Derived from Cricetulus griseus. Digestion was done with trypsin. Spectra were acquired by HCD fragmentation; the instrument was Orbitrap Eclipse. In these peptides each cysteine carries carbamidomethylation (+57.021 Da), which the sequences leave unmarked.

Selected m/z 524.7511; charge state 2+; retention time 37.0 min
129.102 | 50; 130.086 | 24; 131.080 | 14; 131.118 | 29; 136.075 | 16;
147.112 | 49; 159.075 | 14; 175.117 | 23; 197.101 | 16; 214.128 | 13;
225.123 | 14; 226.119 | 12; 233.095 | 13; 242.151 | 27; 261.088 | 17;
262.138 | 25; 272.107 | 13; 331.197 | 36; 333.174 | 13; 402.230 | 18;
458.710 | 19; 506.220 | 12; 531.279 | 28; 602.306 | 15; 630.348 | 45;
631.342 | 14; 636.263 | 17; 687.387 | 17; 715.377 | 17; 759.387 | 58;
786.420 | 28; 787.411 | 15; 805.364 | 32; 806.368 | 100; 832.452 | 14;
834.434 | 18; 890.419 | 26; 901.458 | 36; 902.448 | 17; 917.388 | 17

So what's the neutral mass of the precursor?
That works out to 1047.488 Da: (m/z − 1.00728) × 2.

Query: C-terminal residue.
K, that is, lysine.

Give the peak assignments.
y1 +K at 147.11 | y3 +PS at 331.20 | y4 +A at 402.23 | y5 +E at 531.28 | y6 +V at 630.35 | y7 +E at 759.39 | y8 +M at 890.42 | b2 +AS at 159.08 | y1-18 at 129.10 | y1-17 at 130.09 | b3-18 at 272.11 | a2 at 131.08

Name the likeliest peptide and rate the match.
#1 ASMEVEAPSK (0.99)

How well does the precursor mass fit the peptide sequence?
From the calculated m/z, 524.7526, an error of -2.9 ppm follows.

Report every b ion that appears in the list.
b2.